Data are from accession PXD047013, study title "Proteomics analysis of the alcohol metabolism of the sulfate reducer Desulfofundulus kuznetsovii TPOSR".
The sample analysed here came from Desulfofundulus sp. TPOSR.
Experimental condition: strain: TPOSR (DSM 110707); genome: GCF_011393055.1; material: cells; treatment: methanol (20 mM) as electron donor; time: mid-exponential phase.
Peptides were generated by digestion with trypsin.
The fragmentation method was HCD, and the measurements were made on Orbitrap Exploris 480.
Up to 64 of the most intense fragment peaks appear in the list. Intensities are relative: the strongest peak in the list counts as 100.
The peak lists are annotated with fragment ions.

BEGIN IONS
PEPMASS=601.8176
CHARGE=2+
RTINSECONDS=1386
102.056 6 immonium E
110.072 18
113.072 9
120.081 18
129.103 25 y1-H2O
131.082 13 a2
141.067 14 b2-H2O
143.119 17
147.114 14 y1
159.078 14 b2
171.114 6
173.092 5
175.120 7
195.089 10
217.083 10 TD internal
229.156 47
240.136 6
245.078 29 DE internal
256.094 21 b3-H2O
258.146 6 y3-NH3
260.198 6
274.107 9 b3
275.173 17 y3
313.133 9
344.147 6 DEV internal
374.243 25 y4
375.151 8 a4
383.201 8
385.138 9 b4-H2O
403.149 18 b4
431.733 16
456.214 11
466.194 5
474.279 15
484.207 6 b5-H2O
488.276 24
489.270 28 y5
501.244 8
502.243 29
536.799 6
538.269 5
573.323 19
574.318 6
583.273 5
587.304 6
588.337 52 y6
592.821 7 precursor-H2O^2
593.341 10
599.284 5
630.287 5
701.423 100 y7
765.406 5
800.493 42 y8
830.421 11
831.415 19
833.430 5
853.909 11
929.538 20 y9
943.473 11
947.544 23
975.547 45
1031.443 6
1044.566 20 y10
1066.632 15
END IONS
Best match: GTDEVLVDVGAK
Posterior probability: 90%
Mods: none; Elemental formula: C51H87N13O20; Calculated monoisotopic mass: 1201.6190 Da; Cleavages seen: 9 of 11; Peptide ends: one end was not made by the enzyme; Order not shown by the fragments: G1-T2, G10-A11